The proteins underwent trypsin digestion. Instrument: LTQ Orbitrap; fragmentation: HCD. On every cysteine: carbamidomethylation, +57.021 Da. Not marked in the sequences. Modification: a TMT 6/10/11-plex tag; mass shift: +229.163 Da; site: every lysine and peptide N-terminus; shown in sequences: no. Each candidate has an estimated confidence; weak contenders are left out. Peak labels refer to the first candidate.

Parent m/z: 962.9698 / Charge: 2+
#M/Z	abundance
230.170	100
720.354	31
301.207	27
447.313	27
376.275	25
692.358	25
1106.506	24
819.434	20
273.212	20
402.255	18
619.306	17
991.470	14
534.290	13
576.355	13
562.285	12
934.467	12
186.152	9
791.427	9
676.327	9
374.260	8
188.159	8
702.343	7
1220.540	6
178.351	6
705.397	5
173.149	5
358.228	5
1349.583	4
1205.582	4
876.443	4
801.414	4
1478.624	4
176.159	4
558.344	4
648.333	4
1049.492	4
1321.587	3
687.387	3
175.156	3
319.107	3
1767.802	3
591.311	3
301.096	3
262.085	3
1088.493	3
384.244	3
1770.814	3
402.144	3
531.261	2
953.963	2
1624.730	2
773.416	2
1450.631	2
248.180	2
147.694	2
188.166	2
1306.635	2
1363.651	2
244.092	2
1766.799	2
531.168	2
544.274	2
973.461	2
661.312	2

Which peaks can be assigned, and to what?
ion	m/z
y1+ +K	376.275
y2+ +A	447.313
y3+ +E	576.355
y4+ +E	705.397
y6+ +DN	934.467
y7+ +D	1049.492
y9+ +VG	1205.582
y10+ +T	1306.635
y11+ +G	1363.651
y13+ +TC	1624.730
b1+ +A	301.207
b2+ +T	402.255
b3+ +C	562.285
b4+ +G	619.306
b5+ +T	720.354
b7+ +VG	876.443
b8+ +D	991.470
b9+ +D	1106.506
b10+ +N	1220.540
b11+ +E	1349.583
b12+ +E	1478.624
y3-H2O+	558.344
y4-H2O+	687.387
b2-H2O+	384.244
b3-H2O+	544.274
b5-H2O+	702.343
b6-H2O+	801.414
b8-H2O+	973.461
b9-H2O+	1088.493
a1+	273.212
a2+	374.260
a3+	534.290
a4+	591.311
a5+	692.358
a11+	1321.587
a12+	1450.631
prec-H2O++	953.963
int. NE	244.092
int. TC	262.085
int. TCG-H2O	301.096
int. TCG	319.107
tag ion	230.170

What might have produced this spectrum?
ATCGTVGDDNEEAK
Estimated probability: 99%

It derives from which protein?
Coilin (COIL, P38432, Homo sapiens), residues 168 to 181.

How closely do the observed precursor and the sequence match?
By calculation the m/z is 962.9698, which means an error of 0.0 ppm.

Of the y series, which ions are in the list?
y1, y2, y3, y4, y6, y7, y9, y10, y11 and y13.

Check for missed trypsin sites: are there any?
The peptide contains none.